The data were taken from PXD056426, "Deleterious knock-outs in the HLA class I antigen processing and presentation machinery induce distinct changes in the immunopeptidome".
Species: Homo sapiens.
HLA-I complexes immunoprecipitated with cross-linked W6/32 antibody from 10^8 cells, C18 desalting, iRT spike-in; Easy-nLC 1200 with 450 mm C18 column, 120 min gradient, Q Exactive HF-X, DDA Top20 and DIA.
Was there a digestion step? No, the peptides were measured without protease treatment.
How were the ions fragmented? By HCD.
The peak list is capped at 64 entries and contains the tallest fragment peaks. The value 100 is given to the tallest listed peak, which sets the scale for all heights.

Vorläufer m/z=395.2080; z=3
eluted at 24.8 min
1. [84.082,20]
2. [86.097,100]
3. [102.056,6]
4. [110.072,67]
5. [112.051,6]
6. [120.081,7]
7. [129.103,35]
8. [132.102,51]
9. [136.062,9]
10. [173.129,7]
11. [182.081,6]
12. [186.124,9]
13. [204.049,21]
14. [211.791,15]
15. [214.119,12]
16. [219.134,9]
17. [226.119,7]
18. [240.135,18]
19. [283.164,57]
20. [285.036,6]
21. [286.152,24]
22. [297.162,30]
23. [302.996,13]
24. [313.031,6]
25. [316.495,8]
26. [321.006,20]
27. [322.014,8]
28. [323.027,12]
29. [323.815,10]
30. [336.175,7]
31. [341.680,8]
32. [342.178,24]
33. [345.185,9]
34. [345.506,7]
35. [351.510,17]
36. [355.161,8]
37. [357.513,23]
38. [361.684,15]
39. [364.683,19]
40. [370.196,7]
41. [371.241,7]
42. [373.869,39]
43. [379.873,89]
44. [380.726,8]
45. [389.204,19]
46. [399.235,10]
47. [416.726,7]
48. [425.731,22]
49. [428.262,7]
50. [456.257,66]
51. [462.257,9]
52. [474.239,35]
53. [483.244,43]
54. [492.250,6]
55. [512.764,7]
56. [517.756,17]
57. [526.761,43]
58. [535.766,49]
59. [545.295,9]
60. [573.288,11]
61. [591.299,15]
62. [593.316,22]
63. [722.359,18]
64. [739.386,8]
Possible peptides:
1) RELGHEKDSL	firm
Molecular formula: C49H82N16O18; Error: +2.4 ppm; Share of listed intensity explained: 53%; Backbone bonds with an ion: 8 of 9; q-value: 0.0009; Neutral mass: 1182.602 Da
Peak assignments: imm. L/I = 86.097, imm. H = 110.072, b4 = 456.257, y1 = 132.102, b8²⁺ = 483.244, b9²⁺ = 526.761, b8-H2O²⁺ = 474.239, b5²⁺ = 297.162, b2 = 286.152, b7²⁺ = 425.731, b5 = 593.316, imm. K-NH3 = 84.082, parent-H2O³⁺ = 389.204, y6²⁺ = 364.683, b6 = 722.359, b9-H2O²⁺ = 517.756, b6²⁺ = 361.684, y5 = 591.299, y5-H2O = 573.288, b3 = 399.235, y2 = 219.134, y4 = 462.257, b7-H2O²⁺ = 416.726, a4 = 428.262, a3 = 371.241, imm. E = 102.056